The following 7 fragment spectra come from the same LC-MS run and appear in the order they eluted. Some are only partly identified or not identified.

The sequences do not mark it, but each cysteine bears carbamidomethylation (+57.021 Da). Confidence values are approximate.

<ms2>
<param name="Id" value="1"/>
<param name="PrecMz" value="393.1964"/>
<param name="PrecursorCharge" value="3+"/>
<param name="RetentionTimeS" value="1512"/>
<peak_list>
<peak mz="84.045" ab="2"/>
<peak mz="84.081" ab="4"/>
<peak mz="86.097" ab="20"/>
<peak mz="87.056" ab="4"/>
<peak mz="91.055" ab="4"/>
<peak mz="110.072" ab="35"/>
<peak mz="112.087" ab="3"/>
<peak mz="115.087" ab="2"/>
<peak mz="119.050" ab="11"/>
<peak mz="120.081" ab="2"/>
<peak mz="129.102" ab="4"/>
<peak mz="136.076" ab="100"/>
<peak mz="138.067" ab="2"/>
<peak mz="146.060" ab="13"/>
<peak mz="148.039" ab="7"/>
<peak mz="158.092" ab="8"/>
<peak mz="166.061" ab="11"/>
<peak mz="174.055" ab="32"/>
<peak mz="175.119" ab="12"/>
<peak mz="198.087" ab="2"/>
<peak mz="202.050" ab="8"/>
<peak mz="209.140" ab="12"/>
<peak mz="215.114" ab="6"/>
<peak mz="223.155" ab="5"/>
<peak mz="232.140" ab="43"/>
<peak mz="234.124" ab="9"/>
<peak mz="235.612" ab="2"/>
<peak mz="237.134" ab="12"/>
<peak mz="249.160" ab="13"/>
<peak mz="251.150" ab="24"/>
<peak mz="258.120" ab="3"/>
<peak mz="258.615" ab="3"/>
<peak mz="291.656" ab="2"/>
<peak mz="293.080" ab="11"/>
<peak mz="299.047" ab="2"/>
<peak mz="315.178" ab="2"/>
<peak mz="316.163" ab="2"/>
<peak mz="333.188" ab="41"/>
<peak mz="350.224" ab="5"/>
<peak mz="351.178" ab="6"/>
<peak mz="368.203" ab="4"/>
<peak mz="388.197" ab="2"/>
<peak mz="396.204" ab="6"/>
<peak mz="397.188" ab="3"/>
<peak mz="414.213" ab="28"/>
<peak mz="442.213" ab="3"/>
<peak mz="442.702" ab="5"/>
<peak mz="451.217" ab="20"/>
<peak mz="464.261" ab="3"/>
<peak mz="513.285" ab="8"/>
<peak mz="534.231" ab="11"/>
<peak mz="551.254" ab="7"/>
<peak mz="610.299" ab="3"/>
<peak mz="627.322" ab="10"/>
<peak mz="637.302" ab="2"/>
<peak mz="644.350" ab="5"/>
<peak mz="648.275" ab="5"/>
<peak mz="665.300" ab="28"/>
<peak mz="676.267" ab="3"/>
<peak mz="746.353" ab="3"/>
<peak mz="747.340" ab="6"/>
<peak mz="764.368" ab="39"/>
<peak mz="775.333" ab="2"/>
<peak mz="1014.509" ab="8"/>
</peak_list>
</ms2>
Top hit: YIHVNW[+31.9898]TGR [90%]
Modifications: dioxidation on W6 | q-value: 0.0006 | Protein: 6-phosphogluconate dehydrogenase, decarboxylating (SMACR_02832, A0A8S9A005) | Residues: 473-481 | Protein's organism: Sordaria macrospora | Observed mass: 1176.567 Da
Fragment matches: 86.097 = immonium L/I, 87.056 = immonium N, 110.072 = immonium H, 112.087 = immonium R-NH3, 136.076 = immonium Y, 158.092 = y1-NH3, 175.119 = y1, 209.140 = internal-HV-CO, 215.114 = y2-NH3, 223.155 = internal-IH-CO, 232.140 = y2, 237.134 = internal-HV, 249.160 = a2, 251.150 = internal-IH, 315.178 = y3-H2O, 316.163 = y3-NH3, 333.188 = y3, 351.178 = internal-HVN, 396.204 = b3-H2O, 414.213 = b3, 442.213 = y7-H2O++, 442.702 = y7-NH3++, 451.217 = y7++, 464.261 = internal-IHVN, 513.285 = b4, 534.231 = y4-NH3, 551.254 = y4, 610.299 = b5-NH3, 627.322 = b5, 648.275 = y5-NH3, 665.300 = y5, 746.353 = y6-H2O, 747.340 = y6-NH3, 764.368 = y6, 1014.509 = y8

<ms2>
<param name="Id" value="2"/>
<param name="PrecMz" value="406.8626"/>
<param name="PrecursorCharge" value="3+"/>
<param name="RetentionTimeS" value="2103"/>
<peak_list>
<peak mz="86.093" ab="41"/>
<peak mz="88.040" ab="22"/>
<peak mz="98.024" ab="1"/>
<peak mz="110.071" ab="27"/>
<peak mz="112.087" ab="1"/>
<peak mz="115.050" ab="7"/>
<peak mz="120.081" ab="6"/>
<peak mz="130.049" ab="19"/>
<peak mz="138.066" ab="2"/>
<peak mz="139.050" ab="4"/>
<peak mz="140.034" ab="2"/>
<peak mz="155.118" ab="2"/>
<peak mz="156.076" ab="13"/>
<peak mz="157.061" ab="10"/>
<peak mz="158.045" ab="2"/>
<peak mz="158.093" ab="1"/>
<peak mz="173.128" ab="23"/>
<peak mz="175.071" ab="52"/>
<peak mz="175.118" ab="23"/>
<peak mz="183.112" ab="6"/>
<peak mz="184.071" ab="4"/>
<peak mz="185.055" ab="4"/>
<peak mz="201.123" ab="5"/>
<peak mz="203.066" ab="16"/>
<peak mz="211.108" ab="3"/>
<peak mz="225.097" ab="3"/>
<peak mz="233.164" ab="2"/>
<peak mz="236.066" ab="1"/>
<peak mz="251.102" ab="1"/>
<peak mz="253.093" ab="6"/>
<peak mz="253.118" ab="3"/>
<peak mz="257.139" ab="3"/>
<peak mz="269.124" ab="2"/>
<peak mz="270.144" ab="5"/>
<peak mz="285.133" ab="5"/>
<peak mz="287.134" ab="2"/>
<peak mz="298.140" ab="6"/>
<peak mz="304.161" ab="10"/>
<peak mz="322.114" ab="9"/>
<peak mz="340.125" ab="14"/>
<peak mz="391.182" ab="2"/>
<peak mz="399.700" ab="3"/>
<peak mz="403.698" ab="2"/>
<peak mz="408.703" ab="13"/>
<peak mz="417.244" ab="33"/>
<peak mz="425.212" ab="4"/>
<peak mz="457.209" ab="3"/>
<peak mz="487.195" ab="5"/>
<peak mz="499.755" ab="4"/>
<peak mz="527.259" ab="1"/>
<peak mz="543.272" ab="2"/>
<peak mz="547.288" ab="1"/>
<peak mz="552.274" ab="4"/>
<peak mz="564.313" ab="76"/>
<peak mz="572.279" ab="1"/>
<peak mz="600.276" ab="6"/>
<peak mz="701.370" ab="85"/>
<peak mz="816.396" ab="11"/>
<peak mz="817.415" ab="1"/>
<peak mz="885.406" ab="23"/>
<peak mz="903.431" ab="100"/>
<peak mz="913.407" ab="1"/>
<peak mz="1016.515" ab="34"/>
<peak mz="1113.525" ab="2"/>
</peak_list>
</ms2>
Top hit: DSLSDHFIER [99%]
Modifications: none | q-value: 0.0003 | Protein: Peptidase M20 dimerisation domain-containing protein (SMACR_06937, A0A8S8ZS56) | Residues: 70-79 | Protein's organism: Sordaria macrospora | Observed mass: 1217.566 Da
Fragment matches: 88.040 = a1, 110.071 = immonium H, 112.087 = immonium R-NH3, 120.081 = immonium F, 158.093 = y1-NH3, 173.128 = internal-SL-CO, 175.071 = a2, 175.118 = y1, 183.112 = internal-SL-H2O, 185.055 = b2-H2O, 201.123 = internal-SL, 203.066 = b2, 225.097 = internal-DH-CO, 253.093 = internal-DH, 257.139 = internal-HF-CO, 285.133 = internal-HF, 287.134 = y2-NH3, 298.140 = b3-H2O, 304.161 = y2, 322.114 = internal-SDH-H2O, 340.125 = internal-SDH, 399.700 = y6-H2O++, 408.703 = y6++, 417.244 = y3, 487.195 = internal-SDHF, 499.755 = y8-H2O++, 527.259 = internal-HFIE, 543.272 = y9-H2O++, 547.288 = y4-NH3, 552.274 = y9++, 564.313 = y4, 701.370 = y5, 816.396 = y6, 903.431 = y7, 1016.515 = y8

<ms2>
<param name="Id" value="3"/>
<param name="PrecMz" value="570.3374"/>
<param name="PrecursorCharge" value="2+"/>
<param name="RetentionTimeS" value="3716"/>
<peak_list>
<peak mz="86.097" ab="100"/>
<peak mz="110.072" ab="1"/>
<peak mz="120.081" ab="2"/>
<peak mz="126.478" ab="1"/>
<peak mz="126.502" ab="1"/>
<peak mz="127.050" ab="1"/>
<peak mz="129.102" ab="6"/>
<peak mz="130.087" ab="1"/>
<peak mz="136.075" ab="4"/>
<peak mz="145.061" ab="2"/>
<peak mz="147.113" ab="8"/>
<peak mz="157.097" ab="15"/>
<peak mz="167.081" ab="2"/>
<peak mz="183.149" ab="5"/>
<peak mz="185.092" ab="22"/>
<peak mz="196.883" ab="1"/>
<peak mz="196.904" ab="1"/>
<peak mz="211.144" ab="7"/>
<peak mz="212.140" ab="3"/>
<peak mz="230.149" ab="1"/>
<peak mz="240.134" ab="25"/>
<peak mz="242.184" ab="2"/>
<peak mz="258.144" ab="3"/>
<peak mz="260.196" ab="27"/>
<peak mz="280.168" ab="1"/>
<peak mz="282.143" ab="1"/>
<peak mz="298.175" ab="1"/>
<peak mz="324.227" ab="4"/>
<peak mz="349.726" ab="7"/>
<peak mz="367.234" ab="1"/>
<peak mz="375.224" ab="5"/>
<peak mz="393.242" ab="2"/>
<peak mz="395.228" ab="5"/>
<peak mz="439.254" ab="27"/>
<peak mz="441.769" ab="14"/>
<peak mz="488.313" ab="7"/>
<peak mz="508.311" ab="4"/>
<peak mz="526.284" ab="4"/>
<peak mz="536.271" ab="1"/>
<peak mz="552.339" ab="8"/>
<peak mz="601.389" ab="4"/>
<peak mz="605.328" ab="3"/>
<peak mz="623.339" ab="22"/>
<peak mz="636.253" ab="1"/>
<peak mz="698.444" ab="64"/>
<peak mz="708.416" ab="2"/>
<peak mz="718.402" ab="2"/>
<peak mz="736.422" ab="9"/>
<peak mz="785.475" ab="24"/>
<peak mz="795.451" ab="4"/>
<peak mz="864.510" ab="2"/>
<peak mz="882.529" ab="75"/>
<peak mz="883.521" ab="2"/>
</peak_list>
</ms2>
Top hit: GSLPSPLLDIK [99%]
Modifications: none | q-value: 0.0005 | Protein: Fatty acid synthase subunit alpha (SMACR_00841, A0A8S8ZM27) | Residues: 959-969 | Protein's organism: Sordaria macrospora | Observed mass: 1138.660 Da
Fragment matches: 86.097 = immonium L/I, 127.050 = b2-H2O, 129.102 = y1-H2O, 130.087 = y1-NH3, 145.061 = b2, 147.113 = y1, 157.097 = internal-PS-CO, 167.081 = internal-PS-H2O, 183.149 = internal-LP-CO, 185.092 = internal-PS, 211.144 = internal-LP, 230.149 = a3, 240.134 = b3-H2O, 242.184 = y2-H2O, 258.144 = b3, 260.196 = y2, 280.168 = internal-SLP-H2O, 282.143 = internal-PSP, 298.175 = internal-SLP, 324.227 = internal-PLL, 349.726 = y6++, 375.224 = y3, 393.242 = y7++, 395.228 = internal-LPSP, 439.254 = internal-PLLD, 441.769 = y8++, 488.313 = y4, 508.311 = internal-PSPLL, 552.339 = internal-PLLDI, 601.389 = y5, 623.339 = internal-PSPLLD, 698.444 = y6, 785.475 = y7, 864.510 = y8-H2O, 882.529 = y8

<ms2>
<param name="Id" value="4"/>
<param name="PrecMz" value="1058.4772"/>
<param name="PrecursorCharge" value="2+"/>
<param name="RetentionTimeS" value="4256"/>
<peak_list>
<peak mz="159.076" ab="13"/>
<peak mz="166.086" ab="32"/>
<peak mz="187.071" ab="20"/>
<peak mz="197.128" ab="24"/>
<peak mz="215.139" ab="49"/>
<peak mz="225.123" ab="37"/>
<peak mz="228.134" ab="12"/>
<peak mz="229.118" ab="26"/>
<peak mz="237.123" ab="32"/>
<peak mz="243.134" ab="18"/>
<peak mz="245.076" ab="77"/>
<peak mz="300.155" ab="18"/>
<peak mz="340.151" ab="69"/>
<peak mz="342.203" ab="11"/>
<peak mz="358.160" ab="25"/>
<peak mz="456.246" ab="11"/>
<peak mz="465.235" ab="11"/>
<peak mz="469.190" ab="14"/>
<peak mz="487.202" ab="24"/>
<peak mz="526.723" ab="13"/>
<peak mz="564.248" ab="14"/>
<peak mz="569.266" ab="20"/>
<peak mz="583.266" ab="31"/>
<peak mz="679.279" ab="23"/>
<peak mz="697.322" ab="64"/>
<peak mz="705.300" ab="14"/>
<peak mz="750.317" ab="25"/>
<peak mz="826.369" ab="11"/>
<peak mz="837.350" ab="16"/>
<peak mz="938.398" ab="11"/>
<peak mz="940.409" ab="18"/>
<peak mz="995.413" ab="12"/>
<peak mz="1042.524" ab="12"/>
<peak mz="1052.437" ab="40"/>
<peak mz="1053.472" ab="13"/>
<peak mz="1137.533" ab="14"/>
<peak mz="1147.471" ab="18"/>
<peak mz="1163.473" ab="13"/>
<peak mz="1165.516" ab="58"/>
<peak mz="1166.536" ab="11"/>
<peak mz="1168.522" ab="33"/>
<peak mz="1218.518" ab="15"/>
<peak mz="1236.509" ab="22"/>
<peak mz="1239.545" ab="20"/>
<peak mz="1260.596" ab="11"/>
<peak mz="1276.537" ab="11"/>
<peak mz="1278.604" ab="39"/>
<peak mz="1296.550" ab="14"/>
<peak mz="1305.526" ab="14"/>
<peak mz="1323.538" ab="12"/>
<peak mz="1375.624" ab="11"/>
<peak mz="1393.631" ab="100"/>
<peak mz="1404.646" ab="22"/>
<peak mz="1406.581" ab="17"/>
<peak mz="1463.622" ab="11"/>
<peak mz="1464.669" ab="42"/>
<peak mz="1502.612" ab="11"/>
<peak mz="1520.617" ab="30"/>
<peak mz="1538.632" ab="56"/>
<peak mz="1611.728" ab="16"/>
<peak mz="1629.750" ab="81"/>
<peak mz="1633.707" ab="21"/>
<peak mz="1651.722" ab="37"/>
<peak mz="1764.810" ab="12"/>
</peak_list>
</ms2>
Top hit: EIDEPGAGSGHDASTGGLLDAF [99%]
Modifications: none | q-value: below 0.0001 | Protein: Glucose-6-phosphate isomerase (SMACR_00816, A0A8S9A3C7) | Residues: 534-555 | Protein's organism: Sordaria macrospora | Observed mass: 2114.940 Da
Fragment matches: 159.076 = internal-AS, 166.086 = y1, 187.071 = internal-DA, 215.139 = a2, 225.123 = b2-H2O, 228.134 = internal-GGL, 229.118 = internal-ID, 237.123 = y2, 243.134 = b2, 245.076 = internal-DE, 300.155 = internal-LDA, 340.151 = b3-H2O, 342.203 = internal-LLD, 358.160 = b3, 465.235 = y4, 469.190 = b4-H2O, 487.202 = b4, 826.369 = b18++, 940.409 = b20++, 1147.471 = b12-H2O, 1218.518 = b13-H2O, 1236.509 = b13, 1260.596 = y13, 1305.526 = b14-H2O, 1323.538 = b14, 1404.646 = y15, 1406.581 = b15-H2O, 1463.622 = b16-H2O, 1520.617 = b17-H2O, 1538.632 = b17, 1611.728 = y18-H2O, 1629.750 = y18, 1633.707 = b18-H2O, 1651.722 = b18, 1764.810 = b19

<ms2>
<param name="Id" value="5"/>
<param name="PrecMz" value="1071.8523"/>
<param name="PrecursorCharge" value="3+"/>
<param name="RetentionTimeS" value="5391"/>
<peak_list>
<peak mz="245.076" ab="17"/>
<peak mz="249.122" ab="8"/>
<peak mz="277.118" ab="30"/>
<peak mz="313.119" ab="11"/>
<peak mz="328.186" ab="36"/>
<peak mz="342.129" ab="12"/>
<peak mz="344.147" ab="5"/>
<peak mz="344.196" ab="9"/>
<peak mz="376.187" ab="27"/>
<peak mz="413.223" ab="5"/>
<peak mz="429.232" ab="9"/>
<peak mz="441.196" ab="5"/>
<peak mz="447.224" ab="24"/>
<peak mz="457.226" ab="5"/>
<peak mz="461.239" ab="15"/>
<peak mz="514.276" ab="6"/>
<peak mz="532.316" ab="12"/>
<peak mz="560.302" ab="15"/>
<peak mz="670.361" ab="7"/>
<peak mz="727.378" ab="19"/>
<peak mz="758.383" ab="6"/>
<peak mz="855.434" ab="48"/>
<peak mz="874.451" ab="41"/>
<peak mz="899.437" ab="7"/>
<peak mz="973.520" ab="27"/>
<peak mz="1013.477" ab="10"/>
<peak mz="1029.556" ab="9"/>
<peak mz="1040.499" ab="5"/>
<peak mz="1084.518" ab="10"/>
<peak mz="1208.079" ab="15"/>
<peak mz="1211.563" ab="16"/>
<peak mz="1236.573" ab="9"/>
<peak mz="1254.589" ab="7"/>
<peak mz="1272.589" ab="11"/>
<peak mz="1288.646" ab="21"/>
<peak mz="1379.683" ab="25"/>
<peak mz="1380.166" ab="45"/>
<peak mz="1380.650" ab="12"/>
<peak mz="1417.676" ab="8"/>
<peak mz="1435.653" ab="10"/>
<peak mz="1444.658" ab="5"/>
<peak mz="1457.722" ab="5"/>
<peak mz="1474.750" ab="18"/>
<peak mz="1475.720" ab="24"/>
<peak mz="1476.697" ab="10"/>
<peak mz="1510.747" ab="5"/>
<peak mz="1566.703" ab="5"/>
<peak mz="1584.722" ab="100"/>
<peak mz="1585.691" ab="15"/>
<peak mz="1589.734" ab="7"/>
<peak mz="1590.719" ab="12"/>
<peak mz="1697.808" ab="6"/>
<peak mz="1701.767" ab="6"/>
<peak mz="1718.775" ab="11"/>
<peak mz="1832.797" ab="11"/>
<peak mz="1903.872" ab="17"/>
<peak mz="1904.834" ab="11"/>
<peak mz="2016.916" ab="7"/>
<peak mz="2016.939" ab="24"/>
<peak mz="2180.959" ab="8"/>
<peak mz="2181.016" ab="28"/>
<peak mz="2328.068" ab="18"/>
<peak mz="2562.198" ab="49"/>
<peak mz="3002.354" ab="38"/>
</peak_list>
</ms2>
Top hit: LVDEPVFSFYLADQDGESEVVFGGVNKD[-18.0106]R [35%]; alternatively something else [65%]
Observed mass: 3212.535 Da
Fragment matches: 249.122 = y4-NH3++, 328.186 = b3, 342.129 = internal-DEP, 344.196 = internal-PVF, 429.232 = a4, 441.196 = internal-VDEP, 457.226 = b4, 514.276 = y4, 670.361 = y6, 727.378 = y7, 874.451 = y8, 973.520 = y9, 1272.589 = y23-NH3++, 1288.646 = y12, 1457.722 = y14-NH3, 1474.750 = y14, 1589.734 = y15, 1903.872 = y18, 2016.939 = y19

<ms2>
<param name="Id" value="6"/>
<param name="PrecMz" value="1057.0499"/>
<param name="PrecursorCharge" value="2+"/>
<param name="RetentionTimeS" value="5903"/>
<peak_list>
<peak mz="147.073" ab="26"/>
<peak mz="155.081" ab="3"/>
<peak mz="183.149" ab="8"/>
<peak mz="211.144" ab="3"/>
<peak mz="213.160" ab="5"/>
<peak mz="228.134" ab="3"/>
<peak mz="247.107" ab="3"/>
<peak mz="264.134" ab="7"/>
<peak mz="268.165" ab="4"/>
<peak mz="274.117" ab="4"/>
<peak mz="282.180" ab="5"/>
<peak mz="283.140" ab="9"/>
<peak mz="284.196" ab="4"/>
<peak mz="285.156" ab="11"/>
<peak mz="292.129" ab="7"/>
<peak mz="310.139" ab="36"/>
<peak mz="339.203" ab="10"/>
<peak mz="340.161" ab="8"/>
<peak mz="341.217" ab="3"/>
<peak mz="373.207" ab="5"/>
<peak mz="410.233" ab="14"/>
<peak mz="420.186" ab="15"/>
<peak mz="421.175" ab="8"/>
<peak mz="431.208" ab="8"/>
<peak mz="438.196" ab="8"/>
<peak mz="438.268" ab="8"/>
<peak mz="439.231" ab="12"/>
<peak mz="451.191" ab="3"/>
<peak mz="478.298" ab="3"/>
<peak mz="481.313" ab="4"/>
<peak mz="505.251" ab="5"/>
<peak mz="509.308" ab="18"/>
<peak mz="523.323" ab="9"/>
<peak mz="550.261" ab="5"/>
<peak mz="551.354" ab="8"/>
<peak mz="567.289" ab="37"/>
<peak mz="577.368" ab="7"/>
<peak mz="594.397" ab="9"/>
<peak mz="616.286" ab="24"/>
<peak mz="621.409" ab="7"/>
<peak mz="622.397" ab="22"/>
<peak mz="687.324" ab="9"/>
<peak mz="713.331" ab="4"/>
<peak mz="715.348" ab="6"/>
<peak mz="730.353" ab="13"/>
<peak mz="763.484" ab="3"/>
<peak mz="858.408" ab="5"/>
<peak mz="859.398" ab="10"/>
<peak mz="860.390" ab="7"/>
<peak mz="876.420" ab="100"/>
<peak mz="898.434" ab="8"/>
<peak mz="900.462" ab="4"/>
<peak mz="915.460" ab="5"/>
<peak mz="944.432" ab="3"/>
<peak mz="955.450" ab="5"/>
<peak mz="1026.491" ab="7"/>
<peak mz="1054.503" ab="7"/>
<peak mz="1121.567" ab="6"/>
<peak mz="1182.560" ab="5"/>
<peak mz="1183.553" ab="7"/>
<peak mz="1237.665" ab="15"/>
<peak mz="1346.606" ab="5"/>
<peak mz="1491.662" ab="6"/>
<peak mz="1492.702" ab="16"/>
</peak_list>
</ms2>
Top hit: VLAGPIAPWFGQPGQGVQYQ [90%]
Modifications: none | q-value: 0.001 | Protein: TNT domain-containing protein (SMACR_01206, A0A8S8ZUK3) | Residues: 199-218 | Protein's organism: Sordaria macrospora | Observed mass: 2112.085 Da
Fragment matches: 213.160 = b2, 268.165 = internal-GPI, 282.180 = internal-PIA, 283.140 = internal-GQP, 284.196 = b3, 285.156 = internal-QGV, 292.129 = y2-H2O, 310.139 = y2, 339.203 = internal-LAGP, 340.161 = internal-GQPG, 341.217 = b4, 420.186 = y3-H2O, 421.175 = y3-NH3, 431.208 = internal-PWF, 438.196 = y3, 438.268 = b5, 439.231 = internal-PGQGV, 551.354 = b6, 567.289 = internal-PGQGVQ, 594.397 = a7, 616.286 = internal-PWFGQ, 622.397 = b7, 859.398 = y8-NH3, 876.420 = y8, 1237.665 = b12

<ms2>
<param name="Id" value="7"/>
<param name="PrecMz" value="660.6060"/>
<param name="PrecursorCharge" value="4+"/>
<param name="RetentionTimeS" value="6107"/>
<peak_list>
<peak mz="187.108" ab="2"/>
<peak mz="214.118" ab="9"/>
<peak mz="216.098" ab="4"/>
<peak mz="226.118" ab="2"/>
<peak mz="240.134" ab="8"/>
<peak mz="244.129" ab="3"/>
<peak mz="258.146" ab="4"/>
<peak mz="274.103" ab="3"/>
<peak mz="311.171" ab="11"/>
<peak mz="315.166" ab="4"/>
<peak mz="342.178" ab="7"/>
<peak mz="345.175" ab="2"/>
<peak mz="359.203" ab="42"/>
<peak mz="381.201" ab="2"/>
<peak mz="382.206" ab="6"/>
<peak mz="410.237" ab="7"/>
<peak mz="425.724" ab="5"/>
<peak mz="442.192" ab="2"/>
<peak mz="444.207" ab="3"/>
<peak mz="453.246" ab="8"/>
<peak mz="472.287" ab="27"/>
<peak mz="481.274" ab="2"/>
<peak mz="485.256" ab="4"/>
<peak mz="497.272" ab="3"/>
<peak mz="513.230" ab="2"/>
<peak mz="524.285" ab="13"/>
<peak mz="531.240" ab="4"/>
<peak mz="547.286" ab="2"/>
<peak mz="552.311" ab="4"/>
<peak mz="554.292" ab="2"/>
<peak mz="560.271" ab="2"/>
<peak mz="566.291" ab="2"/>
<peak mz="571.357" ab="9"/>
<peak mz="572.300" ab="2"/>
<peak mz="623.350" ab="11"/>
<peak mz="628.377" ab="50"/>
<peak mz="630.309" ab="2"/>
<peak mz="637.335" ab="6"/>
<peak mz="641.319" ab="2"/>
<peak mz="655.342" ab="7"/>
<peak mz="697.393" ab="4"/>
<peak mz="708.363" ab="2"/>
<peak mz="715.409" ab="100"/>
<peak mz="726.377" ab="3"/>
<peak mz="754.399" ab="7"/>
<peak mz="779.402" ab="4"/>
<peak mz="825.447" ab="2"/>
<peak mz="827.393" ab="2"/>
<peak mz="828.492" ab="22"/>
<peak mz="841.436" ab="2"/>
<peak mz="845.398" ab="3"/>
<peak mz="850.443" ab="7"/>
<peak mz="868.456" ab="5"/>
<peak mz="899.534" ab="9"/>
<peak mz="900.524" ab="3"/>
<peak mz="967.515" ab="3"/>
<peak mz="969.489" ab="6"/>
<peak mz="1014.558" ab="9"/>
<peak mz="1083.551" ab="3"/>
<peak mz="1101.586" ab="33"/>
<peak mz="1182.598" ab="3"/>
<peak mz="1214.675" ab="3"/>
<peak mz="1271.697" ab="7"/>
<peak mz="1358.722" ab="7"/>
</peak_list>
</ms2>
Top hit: AAAPAAAVSSAVSGAVSGISDAISGVLPSR [99%]
Modifications: none | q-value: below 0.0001 | Protein: Actin cytoskeleton-regulatory complex protein PAN1 (SMACR_05347, A0A8S8ZSI4) | Residues: 1295-1324 | Protein's organism: Sordaria macrospora | Observed mass: 2638.395 Da
Fragment matches: 187.108 = internal-VS, 214.118 = b3, 216.098 = internal-SGA, 226.118 = internal-VSG-H2O, 240.134 = internal-AAP, 244.129 = internal-VSG, 258.146 = internal-AVS, 274.103 = internal-SDA, 311.171 = b4, 315.166 = internal-AVSG, 342.178 = y3-NH3, 345.175 = internal-AVSS, 359.203 = y3, 382.206 = b5, 410.237 = internal-PAAAV, 453.246 = b6, 472.287 = y4, 497.272 = internal-PAAAVS, 524.285 = b7, 571.357 = y5, 623.350 = b8, 628.377 = y6, 697.393 = y7-H2O, 715.409 = y7, 779.402 = b10-H2O, 828.492 = y8, 850.443 = b11-H2O, 868.456 = b11, 899.534 = y9, 967.515 = b12, 1014.558 = y10, 1101.586 = y11, 1182.598 = b15, 1214.675 = y12, 1271.697 = y13, 1358.722 = y14

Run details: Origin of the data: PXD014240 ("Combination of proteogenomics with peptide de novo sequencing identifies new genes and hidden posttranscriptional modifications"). Source organism: Sordaria macrospora. Recorded for this sample: strain: R19027 (wild type); genotype: wild type; genome: PRJNA391581; material: mycelium; time: 7 days; medium: BMM liquid medium; method: trypsin digestion, pH 8. Proteolysis was carried out with trypsin.